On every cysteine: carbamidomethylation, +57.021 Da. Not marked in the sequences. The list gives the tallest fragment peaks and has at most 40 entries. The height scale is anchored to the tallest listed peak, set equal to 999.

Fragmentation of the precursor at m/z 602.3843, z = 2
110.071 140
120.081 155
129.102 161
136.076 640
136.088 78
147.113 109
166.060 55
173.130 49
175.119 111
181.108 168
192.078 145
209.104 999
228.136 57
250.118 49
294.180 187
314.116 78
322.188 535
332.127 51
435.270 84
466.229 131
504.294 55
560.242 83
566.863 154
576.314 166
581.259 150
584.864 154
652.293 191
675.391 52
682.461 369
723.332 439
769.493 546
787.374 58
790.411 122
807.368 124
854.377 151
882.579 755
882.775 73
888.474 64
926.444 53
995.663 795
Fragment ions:
| m/z | ion |
|---|---|
| 110.071 | imm H |
| 175.119 | y1 |
| 181.108 | a2 |
| 209.104 | b2 |
| 322.188 | b3 |
| 435.270 | b4 |
| 504.294 | b5-H2O |
| 566.863 | y10^2+ |
| 682.461 | y6 |
| 769.493 | y7 |
| 882.579 | y8 |
| 995.663 | y9 |
First choice: AHLLSPLALLR
Assignment confidence: firm, 99%
Mods: none; Precursor error: +3.4 ppm; Matched intensity: 55%; Bond coverage: 6 of 10; Species: Mus musculus; Precursor neutral mass: 1202.754 Da; Specificity: one end was not made by the enzyme; Residues the ladder does not order: P6-L10

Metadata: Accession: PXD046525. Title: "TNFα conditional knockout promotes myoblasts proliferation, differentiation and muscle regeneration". Derived from Mus musculus. Recorded for this sample: material: primary myoblasts; genotype: floxed control (Tnf flox); time: 2 days differentiation; extract: nuclear protein fraction. Digestion was done with trypsin. Data were collected with HCD fragmentation on Orbitrap Exploris 480.